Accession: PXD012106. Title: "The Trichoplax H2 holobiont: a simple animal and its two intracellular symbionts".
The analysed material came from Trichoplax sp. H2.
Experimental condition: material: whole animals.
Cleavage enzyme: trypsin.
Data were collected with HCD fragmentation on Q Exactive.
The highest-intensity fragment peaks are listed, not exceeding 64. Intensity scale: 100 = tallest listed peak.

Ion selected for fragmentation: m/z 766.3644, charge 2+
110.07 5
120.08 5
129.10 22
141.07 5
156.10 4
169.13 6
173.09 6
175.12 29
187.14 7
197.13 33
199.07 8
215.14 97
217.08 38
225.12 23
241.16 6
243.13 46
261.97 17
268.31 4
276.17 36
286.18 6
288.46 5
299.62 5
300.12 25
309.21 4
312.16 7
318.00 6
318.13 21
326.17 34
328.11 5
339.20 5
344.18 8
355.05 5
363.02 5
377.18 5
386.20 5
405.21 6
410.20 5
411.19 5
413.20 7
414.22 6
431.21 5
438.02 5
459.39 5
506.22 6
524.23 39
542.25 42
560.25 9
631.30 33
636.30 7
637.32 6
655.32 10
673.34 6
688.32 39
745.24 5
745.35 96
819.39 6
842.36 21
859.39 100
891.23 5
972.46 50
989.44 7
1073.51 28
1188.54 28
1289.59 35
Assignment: ELTDTLNGGPEETR
Est. probability: 99%
Elemental formula: C62H102N18O27
Calculated mass: 1530.7162 Da
Explained intensity: 75%
Bond coverage: 11 of 13
From protein: Acyl-coenzyme A oxidase (TRIADDRAFT_64114, B3S2B5)
Location: 18-31
Residues the ladder does not order: E1-L2, P10-E11
Peak identities: 859.39 y8, 215.14 a2, 745.35 y7, 972.46 y9, 243.13 b2, 542.25 b5-H2O, 688.32 y6, 217.08 internal TD, 276.17 y2, 1289.59 y12, 326.17 b3-H2O, 631.30 y5, 175.12 y1, 1073.51 y10, 1188.54 y11, 300.12 internal TDT-H2O, 225.12 b2-H2O, 318.13 internal TDT, 842.36 y8-NH3, 655.32 b6-H2O, 560.25 b5, 344.18 b3, 199.07 internal TD-H2O, 636.30 y12-H2O²⁺, 405.21 y3, 673.34 b6, 431.21 internal LTDT